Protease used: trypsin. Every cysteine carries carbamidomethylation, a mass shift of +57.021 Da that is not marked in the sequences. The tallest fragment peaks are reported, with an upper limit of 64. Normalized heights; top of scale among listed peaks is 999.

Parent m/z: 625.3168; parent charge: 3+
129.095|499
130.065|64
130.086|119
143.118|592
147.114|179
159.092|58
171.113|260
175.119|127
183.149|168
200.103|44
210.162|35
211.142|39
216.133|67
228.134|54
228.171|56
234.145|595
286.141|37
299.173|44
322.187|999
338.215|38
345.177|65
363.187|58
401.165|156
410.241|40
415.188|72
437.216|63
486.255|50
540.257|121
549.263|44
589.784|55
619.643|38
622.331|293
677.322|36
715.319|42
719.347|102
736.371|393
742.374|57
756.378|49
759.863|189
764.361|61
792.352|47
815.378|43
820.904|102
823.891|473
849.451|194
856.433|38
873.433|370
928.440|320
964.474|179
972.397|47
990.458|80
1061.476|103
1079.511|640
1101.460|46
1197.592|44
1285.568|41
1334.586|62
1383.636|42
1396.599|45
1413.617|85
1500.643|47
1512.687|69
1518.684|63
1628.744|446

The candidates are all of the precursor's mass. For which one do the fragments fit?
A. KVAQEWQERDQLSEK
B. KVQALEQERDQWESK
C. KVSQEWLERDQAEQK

Final answer: B, KVQALEQERDQWESK. b and y ions matched in the spectrum: 8 for A, 13 for B and 4 for C.

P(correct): 99%
Assigned peaks: y1 at 147.114, y2 at 234.145, y3 at 363.187, y4 at 549.263, y5 at 677.322, y6 at 792.352, y10 at 1334.586, y12++ at 759.863, y13++ at 823.891, y14++ at 873.433, b2 at 228.171, b12++ at 756.378, b13++ at 820.904, y1-NH3 at 130.086, y2-H2O at 216.133, y3-H2O at 345.177, y13-NH3++ at 815.378, b2-H2O at 210.162, b2-NH3 at 211.142, b3-H2O at 338.215, b4-NH3 at 410.241, precursor-NH3+++ at 619.643, internal-VQA at 299.173, immonium W at 159.092